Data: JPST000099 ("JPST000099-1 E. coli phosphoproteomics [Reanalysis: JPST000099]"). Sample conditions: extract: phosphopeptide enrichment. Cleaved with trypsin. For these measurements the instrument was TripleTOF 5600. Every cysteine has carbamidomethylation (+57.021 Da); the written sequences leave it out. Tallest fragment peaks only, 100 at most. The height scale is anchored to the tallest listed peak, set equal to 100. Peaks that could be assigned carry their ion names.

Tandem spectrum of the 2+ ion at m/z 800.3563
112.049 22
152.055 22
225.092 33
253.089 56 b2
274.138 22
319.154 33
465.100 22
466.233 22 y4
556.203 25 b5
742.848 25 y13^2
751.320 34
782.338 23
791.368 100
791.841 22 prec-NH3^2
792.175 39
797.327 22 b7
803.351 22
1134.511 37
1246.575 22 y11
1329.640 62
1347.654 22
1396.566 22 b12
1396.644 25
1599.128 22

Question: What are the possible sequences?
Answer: DHTSDQLHAEFDGK
ID confidence: confident, 99%

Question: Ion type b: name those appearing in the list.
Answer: b2, b5, b7 and b12.

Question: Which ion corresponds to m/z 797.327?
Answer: The peak at m/z 797.327 belongs to b7, i.e. the first 7 residues (DHTSDQL), charge 1+.

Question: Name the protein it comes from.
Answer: Lysine--tRNA ligase (lysS, Q8XD57), residues 43 to 56.

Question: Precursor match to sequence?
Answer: Against the calculated m/z of 800.3553, the error is +1.2 ppm.